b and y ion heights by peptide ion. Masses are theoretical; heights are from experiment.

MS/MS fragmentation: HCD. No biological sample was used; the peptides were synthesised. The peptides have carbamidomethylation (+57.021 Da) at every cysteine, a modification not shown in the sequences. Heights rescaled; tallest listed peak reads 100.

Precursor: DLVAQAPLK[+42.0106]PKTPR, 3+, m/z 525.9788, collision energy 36
175.119,3 [y1] 229.118,69 [b2] 272.172,7 [y2] 299.687,2 [y5^2] 328.187,15 [b3]
373.219,5 [y3] 384.740,16 [y6^2] 399.224,3 [b4] 441.282,6 [y7^2] 489.808,96 [y8^2]
501.314,3 [y4] 525.327,46 [y9^2] 589.356,4 [y10^2] 598.367,100 [y5] 624.875,14 [y11^2]
674.409,3 [y12^2] 768.473,22 [y6] 881.557,15 [y7] 978.609,80 [y8] 1049.647,22 [y9]

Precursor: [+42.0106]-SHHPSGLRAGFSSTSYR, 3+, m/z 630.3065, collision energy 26
175.119,2 [y1] 267.109,23 [b2] 404.168,19 [b3] 694.849,3 [y13^2] 743.376,100 [y14^2]
811.905,21 [y15^2]

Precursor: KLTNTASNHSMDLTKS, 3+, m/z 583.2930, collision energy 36
106.050,17 [y1] 234.145,100 [y2] 242.186,33 [b2] 335.193,25 [y3] 343.234,17 [b3]
448.277,8 [y4] 484.251,25 [b9^2] 527.767,25 [b10^2] 650.801,92 [b12^2] 694.344,17 [y6]
707.343,17 [b13^2] 753.846,8 [y14^2] 781.376,17 [y7] 830.437,17 [b8]